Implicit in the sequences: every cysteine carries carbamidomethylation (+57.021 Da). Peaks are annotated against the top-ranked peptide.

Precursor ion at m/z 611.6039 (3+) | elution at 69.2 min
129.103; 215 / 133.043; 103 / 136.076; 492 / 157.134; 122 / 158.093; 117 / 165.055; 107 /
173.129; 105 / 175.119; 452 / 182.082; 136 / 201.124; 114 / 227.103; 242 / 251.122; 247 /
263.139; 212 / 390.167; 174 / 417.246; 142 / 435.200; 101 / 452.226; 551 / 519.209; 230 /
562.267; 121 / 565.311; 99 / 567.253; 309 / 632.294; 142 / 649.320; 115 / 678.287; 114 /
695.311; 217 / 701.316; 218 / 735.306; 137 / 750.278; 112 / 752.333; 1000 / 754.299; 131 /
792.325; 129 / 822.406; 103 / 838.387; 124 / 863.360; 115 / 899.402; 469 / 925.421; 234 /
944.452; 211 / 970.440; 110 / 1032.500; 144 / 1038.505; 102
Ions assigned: 175.119: y1 +R; 452.226: y3 +NY; 567.253: y4 +D; 695.311: y5 +Q; 752.333: y6 +G; 899.402: y7 +F; 970.440: y8 +A; 632.294: b5; 792.325: b6 +C; 863.360: b7 +A; 158.093: y1-NH3; 435.200: y3-NH3; 678.287: y5-NH3; 735.306: y6-NH3; 227.103: PE internal; 390.167: PEY internal; 519.209: PEYE internal; 750.278: PEYECA internal; 133.043: imm C(cam); 136.076: imm Y
Best match: LPEYECAAFGQDNYR (confidence 99%)
PTMs: only the fixed ones | Chemical formula: C80H113N21O27S | Calculated monoisotopic mass: 1831.7835 Da | Precursor error: +3.4 ppm | Cleavages seen: 9 of 14 | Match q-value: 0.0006

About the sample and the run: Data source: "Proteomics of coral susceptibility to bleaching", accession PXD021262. The proteins had been digested by trypsin. Instrument: Q Exactive; fragmentation: HCD.